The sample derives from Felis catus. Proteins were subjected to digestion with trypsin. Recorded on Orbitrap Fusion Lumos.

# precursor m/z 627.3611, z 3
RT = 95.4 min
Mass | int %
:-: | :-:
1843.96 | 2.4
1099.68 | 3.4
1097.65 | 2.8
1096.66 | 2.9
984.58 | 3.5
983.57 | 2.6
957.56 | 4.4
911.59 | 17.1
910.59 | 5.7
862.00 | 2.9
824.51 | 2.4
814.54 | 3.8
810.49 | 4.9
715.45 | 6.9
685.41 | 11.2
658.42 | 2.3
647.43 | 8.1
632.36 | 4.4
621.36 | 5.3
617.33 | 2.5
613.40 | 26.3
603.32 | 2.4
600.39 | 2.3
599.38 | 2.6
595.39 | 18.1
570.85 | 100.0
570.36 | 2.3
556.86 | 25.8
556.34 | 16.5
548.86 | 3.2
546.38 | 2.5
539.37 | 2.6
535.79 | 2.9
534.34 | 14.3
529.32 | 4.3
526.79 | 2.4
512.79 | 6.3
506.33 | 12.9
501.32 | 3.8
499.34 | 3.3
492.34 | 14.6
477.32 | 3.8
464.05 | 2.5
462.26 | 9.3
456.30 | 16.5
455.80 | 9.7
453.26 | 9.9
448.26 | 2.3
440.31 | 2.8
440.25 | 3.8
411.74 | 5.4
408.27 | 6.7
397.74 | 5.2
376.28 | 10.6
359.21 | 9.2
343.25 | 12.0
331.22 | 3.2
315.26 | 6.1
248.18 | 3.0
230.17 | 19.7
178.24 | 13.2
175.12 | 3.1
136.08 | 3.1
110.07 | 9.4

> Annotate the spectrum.
376.28	y1 +K(tmt)
477.32	y2 +T
534.34	y3 +G
647.43	y4 +L
810.49	y5 +Y
957.56	y6 +F
529.32	b3 +(tmt)-GIE
685.41	b5 +VG
411.74	b6^2 +H
462.26	b7^2 +T
535.79	b8^2 +F
617.33	b9^2 +Y
453.26	b7-H2O^2
526.79	b8-H2O^2
501.32	a3
621.36	parent-H2O^3
110.07	imm H
136.08	imm Y
230.17	tag ion

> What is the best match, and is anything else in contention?
1. (tmt)-GIEVGHTFYLGTK(tmt) (prob. 98%)

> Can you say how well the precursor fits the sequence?
A theoretical m/z of 627.3609 puts the error at +0.3 ppm.

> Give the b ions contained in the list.
b3, b5, b6, b7, b8 and b9.